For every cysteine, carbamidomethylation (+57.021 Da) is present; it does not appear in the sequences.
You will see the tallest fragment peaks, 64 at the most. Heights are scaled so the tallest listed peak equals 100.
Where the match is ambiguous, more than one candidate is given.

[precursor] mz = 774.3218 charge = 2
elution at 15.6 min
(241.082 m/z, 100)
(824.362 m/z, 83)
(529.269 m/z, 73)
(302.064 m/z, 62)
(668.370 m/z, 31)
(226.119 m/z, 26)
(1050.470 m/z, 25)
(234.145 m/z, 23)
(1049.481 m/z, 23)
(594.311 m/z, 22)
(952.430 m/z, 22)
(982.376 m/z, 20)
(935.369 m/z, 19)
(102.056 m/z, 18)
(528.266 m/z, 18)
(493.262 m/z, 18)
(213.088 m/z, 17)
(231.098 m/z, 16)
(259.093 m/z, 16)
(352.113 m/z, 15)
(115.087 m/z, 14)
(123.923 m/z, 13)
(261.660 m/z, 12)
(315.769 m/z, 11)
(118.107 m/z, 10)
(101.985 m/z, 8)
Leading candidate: (pyro)-QEEEPQDDTASTSK (secure)
Bonds covered: 7 of 13
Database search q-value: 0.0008
Fragment assignments: 102.06 -> imm. E; 213.09 -> a2; 226.12 -> internal PQ; 231.10 -> internal EE-CO; 234.15 -> y2; 241.08 -> b2; 259.09 -> internal EE; 352.11 -> b3-H2O; 493.26 -> y5; 594.31 -> y6; 824.36 -> y8; 952.43 -> y9; 1049.48 -> y10

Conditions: Taxon: Mus musculus. The study asks whether obesity and type 2 diabetes-like metabolic conditions increase glycation, glycoxidation and carbonylation of proteins in antigen presenting cells. Dendritic cells were isolated from leptin-deficient Ob/Ob mice and age-matched C57BL/6 controls in biological triplicates, and label-free bottom-up proteomics mapped redox-mediated post-translational modifications. Proteolysis: trypsin. Analysis was carried out on Q Exactive HF.